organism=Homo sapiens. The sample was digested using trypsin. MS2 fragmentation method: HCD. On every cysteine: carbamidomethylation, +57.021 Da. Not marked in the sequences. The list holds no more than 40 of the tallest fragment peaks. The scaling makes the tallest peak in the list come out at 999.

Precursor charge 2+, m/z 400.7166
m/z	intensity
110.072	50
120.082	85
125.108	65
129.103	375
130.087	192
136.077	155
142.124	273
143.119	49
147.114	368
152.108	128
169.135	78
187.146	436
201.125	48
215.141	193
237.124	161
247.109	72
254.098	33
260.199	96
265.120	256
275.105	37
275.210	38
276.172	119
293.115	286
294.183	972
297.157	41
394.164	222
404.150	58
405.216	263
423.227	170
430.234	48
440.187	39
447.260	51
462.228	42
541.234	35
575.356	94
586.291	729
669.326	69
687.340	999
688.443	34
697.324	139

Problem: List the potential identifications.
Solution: LTYEFK
Match probability: 99%

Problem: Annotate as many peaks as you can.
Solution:
147.11  y1+
294.18  y2+
423.23  y3+
586.29  y4+
687.34  y5+
215.14  b2+
129.10  y1-H2O+
130.09  y1-NH3+
276.17  y2-H2O+
405.22  y3-H2O+
669.33  y5-H2O+
187.15  a2+
237.12  internal TY-CO
247.11  internal TY-H2O
265.12  internal TY
275.11  internal YE-H2O
293.12  internal YE
394.16  internal TYE
440.19  internal YEF
541.23  internal TYEF
120.08  F immonium
136.08  Y immonium

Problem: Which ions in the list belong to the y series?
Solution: y1, y2, y3, y4 and y5.